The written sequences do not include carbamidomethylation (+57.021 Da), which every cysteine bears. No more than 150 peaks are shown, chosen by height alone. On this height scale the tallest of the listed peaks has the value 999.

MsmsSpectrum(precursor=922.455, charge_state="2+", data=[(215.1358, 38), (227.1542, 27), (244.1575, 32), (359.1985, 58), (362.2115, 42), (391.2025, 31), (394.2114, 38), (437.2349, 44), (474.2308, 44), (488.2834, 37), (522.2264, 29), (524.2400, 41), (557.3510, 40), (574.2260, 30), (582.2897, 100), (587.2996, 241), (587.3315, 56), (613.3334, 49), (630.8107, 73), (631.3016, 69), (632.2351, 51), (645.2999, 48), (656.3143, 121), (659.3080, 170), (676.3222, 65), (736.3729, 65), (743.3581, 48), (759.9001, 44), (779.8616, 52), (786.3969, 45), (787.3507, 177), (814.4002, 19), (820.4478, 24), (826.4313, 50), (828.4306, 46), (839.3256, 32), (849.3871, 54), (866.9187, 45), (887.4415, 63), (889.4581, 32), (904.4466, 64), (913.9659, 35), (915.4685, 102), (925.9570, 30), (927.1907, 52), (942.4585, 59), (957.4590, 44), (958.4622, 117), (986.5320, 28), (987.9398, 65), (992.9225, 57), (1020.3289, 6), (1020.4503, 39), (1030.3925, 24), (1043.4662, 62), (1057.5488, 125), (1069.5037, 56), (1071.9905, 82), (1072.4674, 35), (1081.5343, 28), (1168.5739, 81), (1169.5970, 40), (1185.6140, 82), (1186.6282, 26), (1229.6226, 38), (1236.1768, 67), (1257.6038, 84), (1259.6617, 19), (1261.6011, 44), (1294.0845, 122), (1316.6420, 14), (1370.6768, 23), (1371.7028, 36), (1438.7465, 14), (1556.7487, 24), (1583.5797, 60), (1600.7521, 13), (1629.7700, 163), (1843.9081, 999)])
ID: LTFCHQGLSNVLDDPK 99%
PTMs: only the fixed ones
Chemical formula: C80H126N22O26S
Explained intensity: 30%
Cleavages seen: 11 of 15
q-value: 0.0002
Organism: Homo sapiens
Observed mass: 1842.895 Da
Peak annotations: [(587.2996, "y5"), (787.3507, "b6"), (659.3080, "b5"), (1629.7700, "y14"), (1057.5488, "y10"), (1257.6038, "b11"), (1185.6140, "y11"), (1168.5739, "y11-NH3"), (631.3016, "a5"), (887.4415, "y8"), (359.1985, "y3"), (849.3871, "b15 2+"), (743.3581, "b13 2+"), (957.4590, "b8"), (362.2115, "b3"), (215.1358, "b2"), (522.2264, "b4"), (1370.6768, "b12"), (1600.7521, "b14")]

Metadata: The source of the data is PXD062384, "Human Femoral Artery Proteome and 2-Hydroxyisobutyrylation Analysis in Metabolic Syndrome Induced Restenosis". The sample was sourced from Homo sapiens. Digestion of the proteins employed trypsin. Instrument | timsTOF Pro. Note that fragments of known charge are reported as if singly charged.